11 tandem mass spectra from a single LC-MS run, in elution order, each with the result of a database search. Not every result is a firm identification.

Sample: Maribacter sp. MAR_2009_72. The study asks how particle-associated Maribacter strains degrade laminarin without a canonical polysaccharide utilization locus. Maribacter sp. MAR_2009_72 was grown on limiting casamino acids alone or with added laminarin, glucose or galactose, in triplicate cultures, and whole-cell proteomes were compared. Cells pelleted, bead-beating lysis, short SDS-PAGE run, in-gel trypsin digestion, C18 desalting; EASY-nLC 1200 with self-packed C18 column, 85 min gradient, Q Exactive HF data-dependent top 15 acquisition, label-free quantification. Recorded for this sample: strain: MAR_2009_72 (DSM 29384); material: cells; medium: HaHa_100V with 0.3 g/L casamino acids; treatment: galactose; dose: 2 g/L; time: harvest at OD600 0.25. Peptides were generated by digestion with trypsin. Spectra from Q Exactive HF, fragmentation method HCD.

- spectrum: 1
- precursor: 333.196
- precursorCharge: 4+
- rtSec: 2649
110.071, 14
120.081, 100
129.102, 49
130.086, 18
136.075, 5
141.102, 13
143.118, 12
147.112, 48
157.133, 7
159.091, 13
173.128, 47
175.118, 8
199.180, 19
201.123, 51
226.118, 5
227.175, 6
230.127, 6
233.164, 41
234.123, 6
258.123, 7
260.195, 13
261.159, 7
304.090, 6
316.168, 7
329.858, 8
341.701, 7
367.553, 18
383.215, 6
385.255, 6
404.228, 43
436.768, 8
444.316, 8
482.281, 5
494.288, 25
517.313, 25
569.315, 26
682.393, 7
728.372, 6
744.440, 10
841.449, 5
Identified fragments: 147.112 = y1 +K, 260.195 = y2 +I, 444.316 = y4 +AI, 744.440 = y6 +YH, 436.768 = y7^2 +K, 494.288 = y8^2 +D, 329.858 = y8^3, 367.553 = y9^3 +I, 129.102 = y1-H2O, 130.086 = y1-NH3, 201.123 = a2, 110.071 = H immonium, 136.075 = Y immonium
Best hit: DIIDKYHAIIK via the M+1 peak
Assignment confidence: almost certain, 99%
Other contenders: nothing close
PTMs: none

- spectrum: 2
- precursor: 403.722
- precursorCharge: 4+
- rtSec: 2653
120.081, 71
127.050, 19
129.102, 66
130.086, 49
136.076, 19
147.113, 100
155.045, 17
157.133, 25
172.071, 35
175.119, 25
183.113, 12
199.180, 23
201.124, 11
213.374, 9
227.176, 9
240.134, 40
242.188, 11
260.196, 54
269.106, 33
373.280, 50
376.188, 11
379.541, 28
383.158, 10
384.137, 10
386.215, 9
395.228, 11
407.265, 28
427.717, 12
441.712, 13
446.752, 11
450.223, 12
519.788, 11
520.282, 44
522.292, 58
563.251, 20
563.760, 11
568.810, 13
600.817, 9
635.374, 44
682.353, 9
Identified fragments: 147.113 = y1 +K, 260.196 = y2 +L, 373.280 = y3 +L, 269.106 = b2 +MH, 384.137 = b3 +D, 441.712 = b7^2, 563.251 = b9^2 +QD, 129.102 = y1-H2O, 130.086 = y1-NH3, 242.188 = y2-H2O
Best hit: MHDQKEIQDILLK via the M+1 peak
Assignment confidence: almost certain, 99%
Other contenders: nothing close
PTMs: none

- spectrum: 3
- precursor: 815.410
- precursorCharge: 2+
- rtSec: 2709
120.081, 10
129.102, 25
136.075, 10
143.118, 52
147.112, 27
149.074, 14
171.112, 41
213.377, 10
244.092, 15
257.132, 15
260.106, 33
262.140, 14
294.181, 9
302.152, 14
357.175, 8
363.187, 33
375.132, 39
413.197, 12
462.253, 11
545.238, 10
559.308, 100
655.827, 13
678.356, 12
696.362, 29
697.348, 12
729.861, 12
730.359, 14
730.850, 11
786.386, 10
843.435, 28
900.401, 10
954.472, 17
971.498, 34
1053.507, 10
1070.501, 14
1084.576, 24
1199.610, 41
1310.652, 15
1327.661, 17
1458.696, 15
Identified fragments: 147.112 = y1 +K, 262.140 = y2 +D, 363.187 = y3 +T, 462.253 = y4 +V, 559.308 = y5 +P, 696.362 = y6 +H, 843.435 = y7 +F, 971.498 = y8 +Q, 1084.576 = y9 +I, 1199.610 = y10 +D, 1327.661 = y11 +Q, 1458.696 = y12 +M, 729.861 = y12^2, 171.112 = b2 +AV, 302.152 = b3 +M, 545.238 = b5 +QD, 786.386 = b7 +IQ, 1070.501 = b9 +FH, 129.102 = y1-H2O, 678.356 = y6-H2O, 954.472 = y8-NH3, 1310.652 = y11-NH3, 655.827 = y11-NH3^2, 143.118 = a2, 244.092 = internal-QD, 260.106 = internal-MQ, 357.175 = internal-QDI, 375.132 = internal-MQD, 120.081 = F immonium, 730.359 = y12^2 iso1
Best hit: AVMQDIQFHPVTDK via the M+1 peak
Assignment confidence: almost certain, 99%
Other contenders: nothing close
PTMs: none

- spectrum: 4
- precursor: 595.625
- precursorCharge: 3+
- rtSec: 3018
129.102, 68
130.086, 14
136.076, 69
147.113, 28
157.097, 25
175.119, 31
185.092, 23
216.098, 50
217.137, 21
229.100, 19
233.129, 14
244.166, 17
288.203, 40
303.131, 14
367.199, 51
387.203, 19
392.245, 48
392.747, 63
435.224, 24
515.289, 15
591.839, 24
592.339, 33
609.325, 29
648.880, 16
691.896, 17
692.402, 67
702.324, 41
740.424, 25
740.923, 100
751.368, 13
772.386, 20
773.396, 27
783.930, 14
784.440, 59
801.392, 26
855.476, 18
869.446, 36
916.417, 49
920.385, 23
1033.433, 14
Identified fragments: 147.113 = y1 +K, 609.325 = y5, 772.386 = y6 +Y, 869.446 = y7 +P, 435.224 = y7^2, 702.324 = b6, 801.392 = b7 +V, 916.417 = b8 +D, 129.102 = y1-H2O, 130.086 = y1-NH3, 217.137 = a2, 773.396 = a7, 136.076 = Y immonium
Best hit: MIREDGVDPYTFAE[+14.0157]K
Assignment confidence: less likely, 35%
Other contenders: nothing close

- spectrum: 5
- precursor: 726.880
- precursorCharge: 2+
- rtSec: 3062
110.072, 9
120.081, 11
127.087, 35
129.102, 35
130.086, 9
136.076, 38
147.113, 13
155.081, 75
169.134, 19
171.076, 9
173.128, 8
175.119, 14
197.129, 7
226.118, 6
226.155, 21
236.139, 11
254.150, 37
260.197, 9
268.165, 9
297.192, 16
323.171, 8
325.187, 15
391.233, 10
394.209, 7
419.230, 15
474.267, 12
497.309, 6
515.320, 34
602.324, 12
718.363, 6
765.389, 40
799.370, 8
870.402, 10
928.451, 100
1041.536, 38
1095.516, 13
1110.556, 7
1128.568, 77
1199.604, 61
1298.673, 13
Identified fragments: none made
Best hit: not identified

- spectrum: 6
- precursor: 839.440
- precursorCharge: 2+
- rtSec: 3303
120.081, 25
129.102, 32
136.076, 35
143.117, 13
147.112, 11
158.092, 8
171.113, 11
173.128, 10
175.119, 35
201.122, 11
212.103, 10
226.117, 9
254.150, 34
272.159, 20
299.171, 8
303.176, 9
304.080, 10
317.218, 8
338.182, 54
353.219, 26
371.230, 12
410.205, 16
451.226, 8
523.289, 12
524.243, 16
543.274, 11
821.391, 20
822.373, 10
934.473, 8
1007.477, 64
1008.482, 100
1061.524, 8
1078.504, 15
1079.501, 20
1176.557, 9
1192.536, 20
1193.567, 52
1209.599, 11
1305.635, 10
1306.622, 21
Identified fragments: 175.119 = y1 +R, 338.182 = y2 +Y, 524.243 = y4 +AD, 1007.477 = y9, 1078.504 = y10 +A, 1192.536 = y11 +N, 1305.635 = y12 +L, 171.113 = b2 +GI, 272.159 = b3 +T, 371.230 = b4 +V, 158.092 = y1-NH3, 254.150 = b3-H2O, 353.219 = b4-H2O, 143.117 = a2, 173.128 = internal-TV-CO, 201.122 = internal-TV, 226.117 = internal-APG, 299.171 = internal-LNA, 136.076 = Y immonium, 1008.482 = y9 iso1, 1079.501 = y10 iso1
Best hit: GITVLNAPGTIDADYR via the M+2 peak
Assignment confidence: almost certain, 99%
Other contenders: nothing close
PTMs: none

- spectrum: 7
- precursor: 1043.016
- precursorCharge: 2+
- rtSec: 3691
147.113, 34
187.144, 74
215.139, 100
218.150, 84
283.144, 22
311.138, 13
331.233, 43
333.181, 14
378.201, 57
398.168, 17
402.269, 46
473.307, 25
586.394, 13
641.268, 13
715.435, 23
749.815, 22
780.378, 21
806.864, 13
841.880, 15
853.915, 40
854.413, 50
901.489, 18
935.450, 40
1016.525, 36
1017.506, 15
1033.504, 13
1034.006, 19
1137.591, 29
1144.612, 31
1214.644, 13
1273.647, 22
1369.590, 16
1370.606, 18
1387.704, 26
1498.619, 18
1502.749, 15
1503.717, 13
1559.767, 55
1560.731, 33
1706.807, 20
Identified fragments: 147.113 = y1 +K, 218.150 = y2 +A, 331.233 = y3 +L, 402.269 = y4 +A, 473.307 = y5 +A, 586.394 = y6 +L, 715.435 = y7 +E, 901.489 = y9 +AD, 1016.525 = y10 +D, 1144.612 = y11 +K, 1273.647 = y12 +E, 1387.704 = y13 +N, 1502.749 = y14 +D, 1559.767 = y15 +G, 780.378 = y15^2, 1706.807 = y16 +F, 853.915 = y16^2, 935.450 = y17^2 +Y, 215.139 = b2 +TL, 378.201 = b3 +Y, 1369.590 = b12, 1498.619 = b13 +E, 749.815 = b13^2, 841.880 = b15^2 +LA, 187.144 = a2, 1033.504 = p-H2O^2, 1034.006 = p-NH3^2, 283.144 = internal-YF-CO, 311.138 = internal-YF, 854.413 = y16^2 iso1
Best hit: TLYFGDNEKDADELAALAK via the M+1 peak
Assignment confidence: almost certain, 99%
Other contenders: nothing close
PTMs: none

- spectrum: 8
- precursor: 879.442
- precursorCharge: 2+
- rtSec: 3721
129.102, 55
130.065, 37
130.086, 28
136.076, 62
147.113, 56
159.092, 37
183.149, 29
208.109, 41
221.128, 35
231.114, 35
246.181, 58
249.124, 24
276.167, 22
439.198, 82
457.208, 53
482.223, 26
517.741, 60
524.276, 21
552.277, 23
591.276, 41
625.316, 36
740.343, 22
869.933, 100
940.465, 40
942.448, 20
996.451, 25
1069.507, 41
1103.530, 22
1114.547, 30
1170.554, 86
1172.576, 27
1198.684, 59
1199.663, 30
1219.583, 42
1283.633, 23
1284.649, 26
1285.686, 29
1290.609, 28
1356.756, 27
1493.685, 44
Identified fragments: 147.113 = y1 +K, 246.181 = y2 +V, 524.276 = y4 +YD, 625.316 = y5 +T, 740.343 = y6 +D, 940.465 = y8 +SL, 1069.507 = y9 +E, 1170.554 = y10 +T, 1283.633 = y11 +L, 129.102 = y1-H2O, 130.086 = y1-NH3, 208.109 = b2-H2O, 457.208 = b4-NH3, 1114.547 = b10-H2O, 1493.685 = b13-H2O, 869.933 = p-H2O^2, 221.128 = internal-FT-CO, 231.114 = internal-FT-H2O, 249.124 = internal-FT, 136.076 = Y immonium
Best hit: QPFTLTESLDTYDVK via the M+1 peak
Assignment confidence: almost certain, 99%
Other contenders: nothing close
PTMs: none

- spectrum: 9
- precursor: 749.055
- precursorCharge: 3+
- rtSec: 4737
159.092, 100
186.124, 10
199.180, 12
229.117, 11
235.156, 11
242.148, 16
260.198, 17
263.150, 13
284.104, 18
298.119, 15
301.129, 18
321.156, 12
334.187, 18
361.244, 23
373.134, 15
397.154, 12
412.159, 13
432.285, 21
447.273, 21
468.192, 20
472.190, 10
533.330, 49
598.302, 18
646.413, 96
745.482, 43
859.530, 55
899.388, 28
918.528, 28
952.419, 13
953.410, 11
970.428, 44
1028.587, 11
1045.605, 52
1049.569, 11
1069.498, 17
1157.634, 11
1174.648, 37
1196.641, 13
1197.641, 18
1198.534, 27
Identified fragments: 260.198 = y2 +LK, 361.244 = y3 +T, 432.285 = y4 +A, 533.330 = y5 +T, 646.413 = y6 +L, 745.482 = y7 +V, 859.530 = y8 +N, 1045.605 = y9 +W, 1174.648 = y10 +E, 242.148 = b2 +LQ, 598.302 = b6, 899.388 = b9 +N[+0.9840]GE, 970.428 = b10 +A, 1069.498 = b11 +V, 1198.534 = b12 +E, 1028.587 = y9-NH3, 952.419 = b10-H2O, 953.410 = b10-NH3, 229.117 = internal-VE, 301.129 = internal-WN, 373.134 = internal-AN[+0.9840]GE, 159.092 = W immonium
Best hit: LQGPMAN[+0.9840]GEAVEWNVLTATLK via the M+2 peak
Assignment confidence: highly likely, 90%
Other contenders: nothing close
PTMs: deamidation on N7

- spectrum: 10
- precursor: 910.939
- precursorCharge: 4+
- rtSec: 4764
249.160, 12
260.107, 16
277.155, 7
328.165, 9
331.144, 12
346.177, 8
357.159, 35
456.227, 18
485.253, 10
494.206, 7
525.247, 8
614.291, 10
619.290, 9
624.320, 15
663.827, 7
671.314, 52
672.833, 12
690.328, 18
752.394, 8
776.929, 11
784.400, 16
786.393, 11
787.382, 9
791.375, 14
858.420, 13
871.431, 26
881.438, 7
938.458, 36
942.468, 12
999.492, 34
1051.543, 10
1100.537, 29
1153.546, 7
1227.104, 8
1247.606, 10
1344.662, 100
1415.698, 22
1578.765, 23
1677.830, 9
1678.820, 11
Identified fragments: 485.253 = y3 +YFR, 614.291 = y4 +E, 671.314 = y5 +G, 784.400 = y6 +I, 871.431 = y7 +S, 942.468 = y8 +A, 999.492 = y9 +G, 1100.537 = y10 +T, 1247.606 = y11 +F, 1344.662 = y12 +P, 672.833 = y12^2, 1415.698 = y13 +A, 1578.765 = y14 +Y, 1677.830 = y15 +V, 260.107 = b3 +GAM, 331.144 = b4 +A, 494.206 = b5 +Y, 663.827 = y12-H2O^2, 791.375 = b8-H2O, 328.165 = internal-PFT-H2O, 346.177 = internal-PFT, 357.159 = internal-PMQ, 456.227 = internal-PMQV, 525.247 = internal-PAPMQ, 619.290 = internal-PMQVY, 624.320 = internal-PAPMQV, 690.328 = internal-PMQVYA, 1678.820 = y15 iso1
Best hit: GAMAYTTIVAANASDPAPMQVYAPFTGASIGEYFR via the M+2 peak
Assignment confidence: more likely than not, 80%
Other contenders: GAMAYTTIVAAN[+0.9840]ASDPAPMQVYAPFTGASIGEYFR via the M+1 peak - less likely, 5%

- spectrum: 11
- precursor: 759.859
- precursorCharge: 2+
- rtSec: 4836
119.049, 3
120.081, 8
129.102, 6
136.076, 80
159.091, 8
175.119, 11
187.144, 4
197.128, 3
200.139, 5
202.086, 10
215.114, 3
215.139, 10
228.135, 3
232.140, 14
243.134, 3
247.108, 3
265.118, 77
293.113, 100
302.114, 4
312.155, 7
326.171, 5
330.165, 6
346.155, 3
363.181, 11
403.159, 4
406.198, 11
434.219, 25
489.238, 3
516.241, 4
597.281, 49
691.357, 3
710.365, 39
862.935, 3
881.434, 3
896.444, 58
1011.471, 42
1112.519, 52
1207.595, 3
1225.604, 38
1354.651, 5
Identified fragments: 175.119 = y1 +R, 232.140 = y2 +G, 363.181 = y3 +M, 434.219 = y4 +A, 597.281 = y5 +Y, 710.365 = y6 +L, 896.444 = y7 +W, 1011.471 = y8 +D, 1112.519 = y9 +T, 1225.604 = y10 +L, 1354.651 = y11 +E, 293.113 = b2 +YE, 406.198 = b3 +L, 215.114 = y2-NH3, 346.155 = y3-NH3, 1207.595 = y10-H2O, 489.238 = b4-H2O, 265.118 = a2, 187.144 = internal-LT-CO, 197.128 = internal-LT-H2O, 215.139 = internal-LT, 243.134 = internal-EL, 302.114 = internal-DW, 312.155 = internal-LTD-H2O, 330.165 = internal-LTD, 403.159 = internal-TDW, 136.076 = Y immonium, 159.091 = W immonium
Best hit: YELTDWLYAMGR via the M+1 peak
Assignment confidence: almost certain, 99%
Other contenders: nothing close
PTMs: none